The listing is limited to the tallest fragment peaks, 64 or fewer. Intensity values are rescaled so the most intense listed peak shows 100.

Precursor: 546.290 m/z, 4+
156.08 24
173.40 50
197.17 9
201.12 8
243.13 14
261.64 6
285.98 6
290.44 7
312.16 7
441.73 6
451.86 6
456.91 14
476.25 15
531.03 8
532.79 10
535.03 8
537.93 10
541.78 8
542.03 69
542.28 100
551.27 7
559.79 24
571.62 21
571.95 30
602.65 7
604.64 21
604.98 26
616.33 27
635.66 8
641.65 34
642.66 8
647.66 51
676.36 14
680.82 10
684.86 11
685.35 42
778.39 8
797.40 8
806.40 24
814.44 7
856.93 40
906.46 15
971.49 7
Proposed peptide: KIEVTGGEHLHVRPVSEGTH
How sure: very high
Theoretical neutral mass: 2181.1291 Da; Intensity explained: 77%; Cleavages seen: 10 of 19; Taxon: Ferrimicrobium acidiphilum; Neutral mass: 2181.131 Da; Residues the ladder does not order: G6-E8, H11-V12, R13-T19
Marked peaks:
* 156.08 = y1
* 441.73 = y8^2
* 559.79 = y10^2
* 616.33 = y11^2
* 684.86 = y12^2
* 456.91 = y12^3
* 806.40 = y15^2
* 537.93 = y15^3
* 856.93 = y16^2
* 571.62 = y16^3
* 906.46 = y17^2
* 604.64 = y17^3
* 647.66 = y18^3
* 685.35 = y19^3
* 476.25 = b9^2
* 532.79 = b10^2
* 676.36 = b19^3
* 551.27 = y10-NH3^2
* 797.40 = b8-NH3
* 541.78 = precursor-H2O^4
* 542.03 = precursor-NH3^4
* 201.12 = internal VT
* 243.13 = internal IE
* 542.28 = precursor-NH3^4 M+1
* 571.95 = y16^3 M+1
* 604.98 = y17^3 M+1

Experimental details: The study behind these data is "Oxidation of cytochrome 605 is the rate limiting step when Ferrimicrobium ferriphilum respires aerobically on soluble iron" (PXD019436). Species sampled: Ferrimicrobium acidiphilum DSM 19497. Experimental condition: run type: fraction series; strain: DSM 19497; material: cells; fraction: basic reverse phase fraction 07. Protein digestion was performed with trypsin. Mass spectrometer Orbitrap Fusion, fragmentation HCD.